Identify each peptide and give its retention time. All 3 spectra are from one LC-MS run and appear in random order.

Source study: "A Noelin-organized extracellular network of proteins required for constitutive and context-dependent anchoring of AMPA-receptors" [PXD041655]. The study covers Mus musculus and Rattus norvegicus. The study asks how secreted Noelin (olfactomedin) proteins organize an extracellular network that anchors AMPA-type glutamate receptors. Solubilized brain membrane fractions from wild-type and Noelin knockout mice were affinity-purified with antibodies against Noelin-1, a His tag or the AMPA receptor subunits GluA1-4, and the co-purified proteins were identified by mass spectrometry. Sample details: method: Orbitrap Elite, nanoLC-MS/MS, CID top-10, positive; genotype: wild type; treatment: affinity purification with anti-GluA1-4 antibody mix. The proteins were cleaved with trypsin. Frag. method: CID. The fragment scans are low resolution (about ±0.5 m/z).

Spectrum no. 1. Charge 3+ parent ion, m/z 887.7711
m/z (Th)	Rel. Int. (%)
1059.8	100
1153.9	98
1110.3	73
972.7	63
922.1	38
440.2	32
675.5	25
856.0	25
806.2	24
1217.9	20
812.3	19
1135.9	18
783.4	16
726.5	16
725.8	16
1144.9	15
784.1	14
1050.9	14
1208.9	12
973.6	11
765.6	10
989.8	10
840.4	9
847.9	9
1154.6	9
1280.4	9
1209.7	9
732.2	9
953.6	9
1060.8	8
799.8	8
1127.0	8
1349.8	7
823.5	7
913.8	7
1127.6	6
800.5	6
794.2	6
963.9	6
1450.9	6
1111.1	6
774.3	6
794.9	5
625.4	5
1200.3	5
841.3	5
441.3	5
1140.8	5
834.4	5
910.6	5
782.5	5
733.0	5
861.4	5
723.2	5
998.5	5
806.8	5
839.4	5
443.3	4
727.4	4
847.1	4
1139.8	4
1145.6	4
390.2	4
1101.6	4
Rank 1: LNQSTC(+71.04)TNYDTPLWLNTGKPPAR
Probability: 90%
Runners-up: none found
What each peak is:
y4: 440.2
y4 M+1: 441.3
b4: 443.3
y6: 625.4
y12^2+: 675.5
y13^2+: 725.8
y7: 726.5
y7 M+1: 727.4
y14^2+: 783.4
y21^3+: 812.3
y8-17: 823.5
y8: 840.4
y8 M+1: 841.3
y15-18^2+: 856.0
y16^2+: 922.1
y9: 953.6
y17^2+: 972.7
y18-17^2+ or y18-18^2+: 1050.9
y18^2+: 1059.8
y19^2+: 1110.3
y20^2+: 1153.9
b21^2+ or y21-18^2+: 1208.9
y21^2+: 1217.9
y12: 1349.8
y13: 1450.9
RT: 53.6 min

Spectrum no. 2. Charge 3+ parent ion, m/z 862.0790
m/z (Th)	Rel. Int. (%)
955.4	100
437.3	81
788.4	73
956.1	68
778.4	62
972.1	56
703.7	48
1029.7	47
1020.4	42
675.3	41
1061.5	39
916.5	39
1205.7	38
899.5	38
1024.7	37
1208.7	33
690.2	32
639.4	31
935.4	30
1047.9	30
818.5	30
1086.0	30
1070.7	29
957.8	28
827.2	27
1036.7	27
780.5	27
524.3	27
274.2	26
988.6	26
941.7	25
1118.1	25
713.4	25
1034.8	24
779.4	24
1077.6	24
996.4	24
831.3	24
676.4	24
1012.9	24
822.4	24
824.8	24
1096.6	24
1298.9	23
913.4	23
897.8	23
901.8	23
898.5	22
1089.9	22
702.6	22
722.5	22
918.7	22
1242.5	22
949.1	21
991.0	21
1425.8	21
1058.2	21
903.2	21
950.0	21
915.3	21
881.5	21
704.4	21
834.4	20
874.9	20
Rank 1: IPLIPSTPEEMSEMLQLC(+47.98)SYVR
Probability: 90%
Runners-up: none found
What each peak is:
y2: 274.2
y3: 437.3
y4: 524.3
b12-18^2+: 639.4
y5: 675.3
b7: 722.5
b14^2+: 778.4
y6: 788.4
y7-18: 898.5
y7: 916.5
b17^2+: 955.4
y8: 1029.7
b10: 1077.6
b21^2+: 1205.7
b11: 1208.7
RT: 74.4 min

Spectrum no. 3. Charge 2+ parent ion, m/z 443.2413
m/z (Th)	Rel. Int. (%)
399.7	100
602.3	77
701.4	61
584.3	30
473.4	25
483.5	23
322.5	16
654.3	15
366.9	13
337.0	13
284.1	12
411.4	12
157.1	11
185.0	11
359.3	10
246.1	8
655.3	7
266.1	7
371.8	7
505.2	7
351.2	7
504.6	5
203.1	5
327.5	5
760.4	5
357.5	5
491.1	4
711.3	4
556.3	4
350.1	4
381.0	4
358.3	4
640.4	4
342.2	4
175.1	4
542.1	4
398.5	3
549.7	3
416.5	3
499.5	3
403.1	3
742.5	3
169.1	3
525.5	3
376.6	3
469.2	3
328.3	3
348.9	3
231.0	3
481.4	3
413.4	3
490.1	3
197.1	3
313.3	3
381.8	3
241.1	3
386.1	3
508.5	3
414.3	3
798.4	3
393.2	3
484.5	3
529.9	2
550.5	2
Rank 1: SPVT(+27.99)NIAR
Probability: 90%
Runners-up: none found
What each peak is:
a2 or y1-18: 157.1
y1: 175.1
b2: 185.0
y2: 246.1
b3-18: 266.1
b3: 284.1
y3: 359.3
y7^2+: 399.7
y4: 473.4
y5-18: 584.3
y5: 602.3
b6: 640.4
y6: 701.4
b7: 711.3
y7: 798.4
RT: 27.4 min